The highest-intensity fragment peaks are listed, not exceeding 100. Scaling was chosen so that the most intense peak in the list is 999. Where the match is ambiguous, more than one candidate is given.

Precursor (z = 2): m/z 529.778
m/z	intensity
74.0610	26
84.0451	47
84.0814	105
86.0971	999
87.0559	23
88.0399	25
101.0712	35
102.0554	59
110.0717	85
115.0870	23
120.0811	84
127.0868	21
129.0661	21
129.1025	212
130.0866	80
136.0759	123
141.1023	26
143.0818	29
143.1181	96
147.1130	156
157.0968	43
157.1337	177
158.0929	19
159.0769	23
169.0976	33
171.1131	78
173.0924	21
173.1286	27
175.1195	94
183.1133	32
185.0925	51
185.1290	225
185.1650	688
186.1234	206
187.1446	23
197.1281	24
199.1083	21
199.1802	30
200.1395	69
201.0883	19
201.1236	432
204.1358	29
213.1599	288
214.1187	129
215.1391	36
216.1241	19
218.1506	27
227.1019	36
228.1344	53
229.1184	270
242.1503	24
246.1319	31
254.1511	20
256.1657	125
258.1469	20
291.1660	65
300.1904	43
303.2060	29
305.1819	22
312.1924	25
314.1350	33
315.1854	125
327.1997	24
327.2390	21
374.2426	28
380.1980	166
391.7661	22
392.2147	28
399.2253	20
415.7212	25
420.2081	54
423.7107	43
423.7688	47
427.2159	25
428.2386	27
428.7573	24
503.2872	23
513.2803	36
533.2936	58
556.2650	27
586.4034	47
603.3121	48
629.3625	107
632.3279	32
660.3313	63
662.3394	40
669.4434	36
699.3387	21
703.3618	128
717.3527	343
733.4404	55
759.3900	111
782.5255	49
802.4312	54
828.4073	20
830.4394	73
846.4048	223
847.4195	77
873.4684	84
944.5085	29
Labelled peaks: 74.0610 (immonium T) | 84.0814 (immonium K-NH3) | 86.0971 (immonium L/I) | 87.0559 (immonium N) | 88.0399 (a1) | 129.1025 (y1-H2O) | 130.0866 (y1-NH3) | 147.1130 (y1) | 201.1236 (a2) | 228.1344 (int. IGG) | 229.1184 (b2) | 305.1819 (y3) | 392.2147 (y4) | 399.2253 (b4) | 415.7212 (y9++) | 603.3121 (y6) | 660.3313 (y7) | 699.3387 (y8-H2O) | 717.3527 (y8) | 830.4394 (y9)
Peptide call: DLIGGPNSGTK
How sure: 99%
PTMs: none
Molecular formula: C44H75N13O17
Monoisotopic mass: 1057.5404 Da
Share of listed intensity explained: 36%
Source protein: VDE lipocalin domain-containing protein (VDR, D7FSB2)
Position in protein: 165-175
Measured neutral mass: 1057.541 Da
Order taken from the database: D1-L2, P6-N7, G9-T10
Probably co-isolated: VISPEIESGK (2+, m/z 529.79): 204.1358 (y2) | 213.1599 (b2) | 291.1660 (y3) | 300.1904 (b3) | 420.2081 (y4) | 533.2936 (y5) | 662.3394 (y6) | 759.3900 (y7)

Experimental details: Sample: Ectocarpus siliculosus. Digested with trypsin. The mass spectrometer used was Q Exactive HF-X, with HCD as the fragmentation method.